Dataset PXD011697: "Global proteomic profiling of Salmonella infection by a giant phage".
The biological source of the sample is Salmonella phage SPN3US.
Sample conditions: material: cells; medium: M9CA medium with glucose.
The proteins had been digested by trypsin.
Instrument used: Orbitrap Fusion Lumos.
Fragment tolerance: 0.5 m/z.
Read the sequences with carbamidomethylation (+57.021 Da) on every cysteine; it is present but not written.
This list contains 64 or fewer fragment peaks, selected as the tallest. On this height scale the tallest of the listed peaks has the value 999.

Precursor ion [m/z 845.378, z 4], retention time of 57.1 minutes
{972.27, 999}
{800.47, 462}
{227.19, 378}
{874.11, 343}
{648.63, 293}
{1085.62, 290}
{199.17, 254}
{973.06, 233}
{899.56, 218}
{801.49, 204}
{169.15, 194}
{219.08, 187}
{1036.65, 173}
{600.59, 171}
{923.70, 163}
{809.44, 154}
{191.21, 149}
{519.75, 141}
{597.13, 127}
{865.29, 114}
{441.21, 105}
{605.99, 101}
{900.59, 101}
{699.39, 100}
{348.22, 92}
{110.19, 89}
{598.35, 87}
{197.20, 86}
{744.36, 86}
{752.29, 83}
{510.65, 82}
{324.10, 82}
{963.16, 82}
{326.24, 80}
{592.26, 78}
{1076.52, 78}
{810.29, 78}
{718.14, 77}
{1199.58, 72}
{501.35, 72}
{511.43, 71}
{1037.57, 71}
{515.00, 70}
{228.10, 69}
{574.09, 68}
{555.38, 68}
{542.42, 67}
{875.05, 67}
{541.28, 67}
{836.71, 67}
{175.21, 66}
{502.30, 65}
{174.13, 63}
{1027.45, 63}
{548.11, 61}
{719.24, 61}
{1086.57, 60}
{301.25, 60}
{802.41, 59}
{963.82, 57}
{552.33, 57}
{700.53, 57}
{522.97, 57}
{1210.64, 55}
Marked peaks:
  110.19 imm(H)
  175.21 y1
  191.21 a2
  219.08 b2
  348.22 b3
  519.75 b8^2
  555.38 b9^2
  598.35 y5
  600.59 y10^2
  605.99 b10^2
  648.63 y17^3
  699.39 y6
  700.53 y6 13C
  800.47 y7
  801.49 y7 13C
  809.44 y14^2
  874.11 y15^2
  899.56 y8
  900.59 y8 13C
  923.70 y16^2
  963.16 y17-18^2
  972.27 y17^2
  1036.65 y9
  1037.57 y9 13C
  1199.58 y10
  1210.64 b10
Top candidate: M[+15.9949]AEENKW[+31.9898]TATPEPVEDTSDYHVTTSQHAR (prob. 0.85)
Bond coverage: 16 of 28
Observed mass: 3377.483 Da
Stretches of unproven order: M1-A2, E4-T8, P11-E12, D16-D19, S25-A28